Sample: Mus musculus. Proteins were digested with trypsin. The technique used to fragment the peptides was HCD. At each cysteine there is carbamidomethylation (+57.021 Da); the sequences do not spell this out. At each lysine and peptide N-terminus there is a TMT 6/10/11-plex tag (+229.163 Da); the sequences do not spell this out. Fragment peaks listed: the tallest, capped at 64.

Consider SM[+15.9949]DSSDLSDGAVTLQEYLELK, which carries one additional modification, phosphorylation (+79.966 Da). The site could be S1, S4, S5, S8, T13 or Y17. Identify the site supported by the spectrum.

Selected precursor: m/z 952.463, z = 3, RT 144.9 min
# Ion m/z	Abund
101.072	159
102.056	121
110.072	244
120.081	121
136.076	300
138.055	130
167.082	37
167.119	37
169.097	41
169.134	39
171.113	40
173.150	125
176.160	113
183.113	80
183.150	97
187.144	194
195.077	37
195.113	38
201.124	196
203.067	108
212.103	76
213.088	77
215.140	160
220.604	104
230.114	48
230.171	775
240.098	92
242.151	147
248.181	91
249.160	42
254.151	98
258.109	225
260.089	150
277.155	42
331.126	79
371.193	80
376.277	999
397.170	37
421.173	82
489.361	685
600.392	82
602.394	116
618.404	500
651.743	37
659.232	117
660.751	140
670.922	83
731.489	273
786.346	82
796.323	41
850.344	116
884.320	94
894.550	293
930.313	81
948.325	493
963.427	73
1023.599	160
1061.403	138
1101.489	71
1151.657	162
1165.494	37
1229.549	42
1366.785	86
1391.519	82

The modification is on S1: S[+79.9663]M[+15.9949]DSSDLSDGAVTLQEYLELK. A modification at S1 accounts for b(1) at 397.170 and b(3) at 659.232, whereas one at S4 does not. S1 fits b(1) at 397.170 and b(3) at 659.232; the alternative, S5, fails to. Checked against b(3) at 659.232, b(6) at 948.325 and b(7) at 1061.403: S1 fits, no fit for S8.

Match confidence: 0.85
Also possible: SM[+15.9949]DS[+79.9663]SDLSDGAVTLQEYLELK - 0.10
Ions assigned (top candidate): y(1) = 376.277; tag ion = 230.171; y(2) = 489.361; y(3) = 618.404; b(6) = 948.325; immonium Y = 136.076; y(5) = 894.550; y(4) = 731.489; internal QE = 258.109; internal LS = 201.124; internal TL-CO = 187.144; y(7) = 1151.657; y(6) = 1023.599; internal TL = 215.140; immonium Q = 101.072; internal SDG = 260.089; internal LQ = 242.151; b(7) = 1061.403; immonium E = 102.056; b(3) = 659.232; b(6)-H3PO4 = 850.344; internal DS = 203.067; b(6)-CH4SO = 884.320; internal QE-H2O = 240.098; y(3)-H2O = 600.392; b(11) = 1391.519; internal QEY = 421.173; b(6)-H2O = 930.313; internal LS-H2O = 183.113; internal LQE = 371.193; internal SDGA = 331.126; b(7)-H3PO4 = 963.427; internal QE-CO = 230.114; internal YL-CO = 249.160; internal YL = 277.155; internal AV = 171.113; b(9)-H3PO4 = 1165.494; b(1) = 397.170